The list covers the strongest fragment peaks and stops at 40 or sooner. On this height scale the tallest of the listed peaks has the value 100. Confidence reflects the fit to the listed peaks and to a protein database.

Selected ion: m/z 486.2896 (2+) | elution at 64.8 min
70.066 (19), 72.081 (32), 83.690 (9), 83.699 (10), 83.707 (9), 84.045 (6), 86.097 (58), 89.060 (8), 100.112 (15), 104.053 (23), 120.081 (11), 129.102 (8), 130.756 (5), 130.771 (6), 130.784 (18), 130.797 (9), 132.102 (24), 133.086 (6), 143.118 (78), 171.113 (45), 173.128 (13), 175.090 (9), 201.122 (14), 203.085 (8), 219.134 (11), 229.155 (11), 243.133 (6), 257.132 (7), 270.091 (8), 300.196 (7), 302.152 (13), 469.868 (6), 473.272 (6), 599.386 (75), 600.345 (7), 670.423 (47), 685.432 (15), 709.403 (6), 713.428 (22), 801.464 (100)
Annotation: 132.102 is y1 +L, 599.386 is y5, 300.196 is y5++, 670.423 is y6 +A, 801.464 is y7 +M, 171.113 is b2 +AV, 302.152 is b3 +M, 143.118 is a2, 175.090 is internal-MA-CO, 203.085 is internal-MA, 70.066 is immonium P, 72.081 is immonium V, 86.097 is immonium L/I, 104.053 is immonium M
ID: AVMAPRTLL (confidence 95%)
Modifications: none
Monoisotopic mass: 970.5634 Da
Explained intensity: 68%
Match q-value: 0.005
Protein match: HLA class I histocompatibility antigen, A alpha chain (HLA-A, P04439)
Protein's organism: Homo sapiens
Precursor neutral mass: 970.565 Da
Stretches of unproven order: A1-V2, P5-L8

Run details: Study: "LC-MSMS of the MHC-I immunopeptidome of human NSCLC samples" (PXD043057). Organism of origin: Homo sapiens. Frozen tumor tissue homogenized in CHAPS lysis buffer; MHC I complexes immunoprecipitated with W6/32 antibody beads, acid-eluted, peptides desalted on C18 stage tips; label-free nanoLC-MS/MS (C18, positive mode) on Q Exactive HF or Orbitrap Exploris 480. Sample details: material: lung tumor tissue; clinical group: non-small cell lung carcinoma; extract: MHC class I immunoprecipitation (W6/32), eluted peptides. Was there a digestion step? No, the peptides were measured without protease treatment.